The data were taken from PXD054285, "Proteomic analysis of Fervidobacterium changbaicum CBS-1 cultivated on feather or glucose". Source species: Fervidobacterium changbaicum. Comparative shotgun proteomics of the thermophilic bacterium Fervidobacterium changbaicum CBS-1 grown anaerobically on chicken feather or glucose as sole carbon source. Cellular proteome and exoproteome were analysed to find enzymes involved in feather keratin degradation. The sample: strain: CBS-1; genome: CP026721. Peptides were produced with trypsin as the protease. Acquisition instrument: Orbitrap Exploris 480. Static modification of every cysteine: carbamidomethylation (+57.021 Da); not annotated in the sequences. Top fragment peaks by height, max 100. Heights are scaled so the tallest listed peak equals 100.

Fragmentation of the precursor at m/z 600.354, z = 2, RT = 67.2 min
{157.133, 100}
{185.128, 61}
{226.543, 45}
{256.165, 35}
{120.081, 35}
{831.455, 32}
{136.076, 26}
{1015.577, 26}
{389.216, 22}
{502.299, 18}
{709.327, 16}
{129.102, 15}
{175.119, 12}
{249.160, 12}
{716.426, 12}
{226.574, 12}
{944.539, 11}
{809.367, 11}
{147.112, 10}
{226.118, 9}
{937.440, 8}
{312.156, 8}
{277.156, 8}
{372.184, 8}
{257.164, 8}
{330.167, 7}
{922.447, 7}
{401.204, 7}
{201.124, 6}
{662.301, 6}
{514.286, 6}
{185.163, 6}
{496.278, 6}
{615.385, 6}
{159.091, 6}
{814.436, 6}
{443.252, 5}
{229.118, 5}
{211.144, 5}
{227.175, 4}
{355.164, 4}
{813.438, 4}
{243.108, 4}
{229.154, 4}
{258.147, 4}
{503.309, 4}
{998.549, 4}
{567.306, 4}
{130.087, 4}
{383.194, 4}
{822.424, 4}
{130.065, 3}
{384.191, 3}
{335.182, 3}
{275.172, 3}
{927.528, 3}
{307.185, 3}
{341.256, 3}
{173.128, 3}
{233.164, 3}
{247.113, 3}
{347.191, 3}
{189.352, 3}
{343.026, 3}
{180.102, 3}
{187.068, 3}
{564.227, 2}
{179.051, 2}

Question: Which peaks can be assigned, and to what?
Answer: y1+ +K at 147.112; y2+ +Q at 275.172; y3+ +N at 389.216; y4+ +I at 502.299; y5+ +I at 615.385; y6+ +T at 716.426; y7+ +D at 831.455; y8+ +I at 944.539; y9+ +A at 1015.577; b2+ +AI at 185.128; b3+ +A at 256.165; y1-H2O+ at 129.102; y1-NH3+ at 130.087; y2-NH3+ at 258.147; y3-NH3+ at 372.184; y7-H2O+ at 813.438; y7-NH3+ at 814.436; y8-NH3+ at 927.528; y9-NH3+ at 998.549; b6-H2O+ at 567.306; a2+ at 157.133; int(ID-CO) at 201.124; int(II) at 227.175; int(ID) at 229.118; int(NQ) at 243.108; int(IDT-H2O) at 312.156; int(IDT) at 330.167; int(AIDT) at 401.204; int(IDTI) at 443.252

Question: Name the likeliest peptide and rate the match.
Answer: AIAIDTIINQK
How sure: very strong

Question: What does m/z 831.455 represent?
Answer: The peak at m/z 831.455 belongs to y7+, i.e. the last 7 residues (DTIINQK), charge 1+.